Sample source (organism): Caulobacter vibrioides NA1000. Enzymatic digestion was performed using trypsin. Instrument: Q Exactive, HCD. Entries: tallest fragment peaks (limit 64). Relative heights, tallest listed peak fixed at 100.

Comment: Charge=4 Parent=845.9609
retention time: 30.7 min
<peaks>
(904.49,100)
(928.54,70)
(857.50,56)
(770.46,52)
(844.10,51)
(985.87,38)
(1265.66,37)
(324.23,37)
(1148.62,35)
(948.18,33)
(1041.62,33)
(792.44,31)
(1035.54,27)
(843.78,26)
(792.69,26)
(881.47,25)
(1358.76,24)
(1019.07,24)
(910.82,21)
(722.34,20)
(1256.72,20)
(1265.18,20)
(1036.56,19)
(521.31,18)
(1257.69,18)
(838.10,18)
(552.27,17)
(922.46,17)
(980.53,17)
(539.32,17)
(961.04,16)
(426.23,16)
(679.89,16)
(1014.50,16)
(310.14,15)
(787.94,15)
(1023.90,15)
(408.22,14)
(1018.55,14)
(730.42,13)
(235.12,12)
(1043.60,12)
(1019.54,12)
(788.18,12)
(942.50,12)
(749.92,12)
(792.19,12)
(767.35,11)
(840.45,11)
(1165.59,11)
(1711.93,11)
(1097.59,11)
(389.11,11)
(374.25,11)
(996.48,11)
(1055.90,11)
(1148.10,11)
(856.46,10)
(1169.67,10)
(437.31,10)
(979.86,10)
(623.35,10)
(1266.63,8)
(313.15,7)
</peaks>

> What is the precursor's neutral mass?
Using (m/z − 1.00728) × 4, the mass is 3379.814 Da.

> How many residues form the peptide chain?
Residue count: 32.

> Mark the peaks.
374.25: y3, 770.46: y6, 857.50: y7, 928.54: y8, 1041.62: y9, 521.31: y9++, 1169.67: y10, 1256.72: y11, 749.92: y13++, 904.49: y16++, 961.04: y17++, 1018.55: y18++, 1097.59: y20++, 1148.10: y21++, 1265.18: y23++, 843.78: y23+++, 881.47: y24+++, 948.18: y26+++, 985.87: y27+++, 1055.90: y29+++, 792.19: y29++++, 313.15: b4, 426.23: b5, 539.32: b6, 408.22: b5-H2O, 235.12: internal-PH, 310.14: internal-PPD, 324.23: internal-PLI, 437.31: internal-PLII, 552.27: internal-PPDIE, 792.44: y29++++ iso1, 792.69: y29++++ iso2, 844.10: y23+++ iso1, 1019.07: y18++ iso1

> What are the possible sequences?
#1 GSAPLIISLPHTGTDIPPDIESQLASPWLARK: firm